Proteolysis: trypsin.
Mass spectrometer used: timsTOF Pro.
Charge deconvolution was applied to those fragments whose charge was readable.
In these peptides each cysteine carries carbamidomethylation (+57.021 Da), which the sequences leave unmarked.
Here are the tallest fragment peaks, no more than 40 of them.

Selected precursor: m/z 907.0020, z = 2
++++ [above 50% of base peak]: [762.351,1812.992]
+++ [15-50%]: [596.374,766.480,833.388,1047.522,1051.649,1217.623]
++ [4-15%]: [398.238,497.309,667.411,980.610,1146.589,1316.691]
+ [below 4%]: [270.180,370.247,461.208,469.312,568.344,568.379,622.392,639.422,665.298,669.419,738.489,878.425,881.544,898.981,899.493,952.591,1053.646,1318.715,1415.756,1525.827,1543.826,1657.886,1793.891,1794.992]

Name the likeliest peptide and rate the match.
{"VGLQVVAVK[hydroxyisobutyryl]APGFGDNR": "90%"}

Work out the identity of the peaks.
b3 = 270.180, b4 = 398.238, y4 = 461.208, a5 = 469.312, b5 = 497.309, a6 = 568.379, b6 = 596.374, y6 = 665.298, b7 = 667.411, a8 = 738.489, y7 = 762.351, b8 = 766.480, y8 = 833.388, b9 = 980.610, y9 = 1047.522, b10 = 1051.649, y10 = 1146.589, y11 = 1217.623, y12 = 1316.691, y13 = 1415.756, y14 = 1543.826, precursor = 1812.992

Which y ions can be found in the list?
y4, y6, y7, y8, y9, y10, y11, y12, y13 and y14.